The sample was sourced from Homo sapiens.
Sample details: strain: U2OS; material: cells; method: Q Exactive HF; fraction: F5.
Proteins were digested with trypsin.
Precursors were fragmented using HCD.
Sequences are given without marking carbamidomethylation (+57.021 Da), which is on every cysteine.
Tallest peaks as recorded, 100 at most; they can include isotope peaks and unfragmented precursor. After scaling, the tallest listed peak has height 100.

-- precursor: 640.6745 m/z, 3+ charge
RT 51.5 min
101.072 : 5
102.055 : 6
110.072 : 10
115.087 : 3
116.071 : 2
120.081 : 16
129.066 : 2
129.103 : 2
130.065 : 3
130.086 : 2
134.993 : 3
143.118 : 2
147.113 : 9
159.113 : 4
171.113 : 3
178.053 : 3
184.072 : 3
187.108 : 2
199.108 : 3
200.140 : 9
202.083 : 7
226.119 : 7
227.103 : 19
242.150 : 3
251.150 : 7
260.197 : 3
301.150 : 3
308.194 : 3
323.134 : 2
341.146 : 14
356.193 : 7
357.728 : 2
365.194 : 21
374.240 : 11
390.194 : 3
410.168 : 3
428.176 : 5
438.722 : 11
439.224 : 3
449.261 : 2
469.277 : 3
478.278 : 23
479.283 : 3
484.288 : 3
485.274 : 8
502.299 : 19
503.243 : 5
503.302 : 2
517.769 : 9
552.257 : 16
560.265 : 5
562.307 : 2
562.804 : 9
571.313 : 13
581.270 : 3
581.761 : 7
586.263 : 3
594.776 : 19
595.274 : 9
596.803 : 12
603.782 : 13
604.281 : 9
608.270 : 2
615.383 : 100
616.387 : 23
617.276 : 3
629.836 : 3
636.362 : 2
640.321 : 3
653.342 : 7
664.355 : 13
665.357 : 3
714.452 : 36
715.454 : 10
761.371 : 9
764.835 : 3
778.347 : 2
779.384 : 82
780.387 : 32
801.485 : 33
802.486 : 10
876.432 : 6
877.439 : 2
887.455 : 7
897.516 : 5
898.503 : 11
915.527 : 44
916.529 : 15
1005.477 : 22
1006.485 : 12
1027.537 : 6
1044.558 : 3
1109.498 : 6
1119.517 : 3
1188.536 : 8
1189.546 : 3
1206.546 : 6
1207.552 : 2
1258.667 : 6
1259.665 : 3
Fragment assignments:
m/z 147.113: y1 +K
m/z 260.197: y2 +L
m/z 374.240: y3 +N
m/z 502.299: y4 +Q
m/z 615.383: y5 +L
m/z 308.194: y5++
m/z 714.452: y6 +V
m/z 357.728: y6++
m/z 801.485: y7 +S
m/z 915.527: y8 +N
m/z 1044.558: y9 +E
m/z 571.313: y10++ +P
m/z 365.194: b3 +NIH
m/z 478.278: b4 +L
m/z 664.355: b5 +W
m/z 779.384: b6 +D
m/z 390.194: b6++
m/z 876.432: b7 +P
m/z 438.722: b7++
m/z 1005.477: b8 +E
m/z 503.243: b8++
m/z 1119.517: b9 +N
m/z 560.265: b9++
m/z 1206.546: b10 +S
m/z 603.782: b10++
m/z 887.455: b15++
m/z 129.103: y1-H2O
m/z 130.086: y1-NH3
m/z 484.288: y4-H2O
m/z 485.274: y4-NH3
m/z 897.516: y8-H2O
m/z 898.503: y8-NH3
m/z 449.261: y8-H2O++
m/z 1027.537: y9-NH3
m/z 562.307: y10-H2O++
m/z 562.804: y10-NH3++
m/z 761.371: b6-H2O
m/z 1188.536: b10-H2O
m/z 594.776: b10-H2O++
m/z 200.140: a2
m/z 636.362: a5
m/z 159.113: internal SV-CO
m/z 184.072: internal NS-H2O
m/z 187.108: internal SV
m/z 199.108: internal PE-CO
m/z 202.083: internal NS
m/z 227.103: internal PE
m/z 242.150: internal LQ
m/z 251.150: internal IH
m/z 301.150: internal NSV
m/z 323.134: internal PEN-H2O
m/z 341.146: internal PEN
m/z 356.193: internal LQN
m/z 428.176: internal PENS
m/z 469.277: internal LQNL
m/z 552.257: internal HLWD
m/z 101.072: Imm-Q
m/z 102.055: Imm-E
m/z 110.072: Imm-H
m/z 439.224: b7++ 13C
m/z 479.283: b4 13C
m/z 503.302: y4 13C
m/z 595.274: b10-H2O++ 13C
m/z 604.281: b10++ 13C
m/z 616.387: y5 13C
m/z 665.357: b5 13C
m/z 715.454: y6 13C
m/z 780.387: b6 13C
m/z 802.486: y7 13C
m/z 877.439: b7 13C
m/z 916.529: y8 13C
m/z 1006.485: b8 13C
m/z 1189.546: b10-H2O 13C
m/z 1207.552: b10 13C
Likeliest peptide: NIHLWDPENSVLQNLK (0.99)
Matched intensity: 88%
Backbone bonds with an ion: 13 of 15
Source protein: E3 ubiquitin-protein ligase FANCL (FANCL, Q9NW38)
Protein positions: 270-285
Organism: Homo sapiens
Measured neutral mass: 1919.002 Da
Stretches of unproven order: N1-H3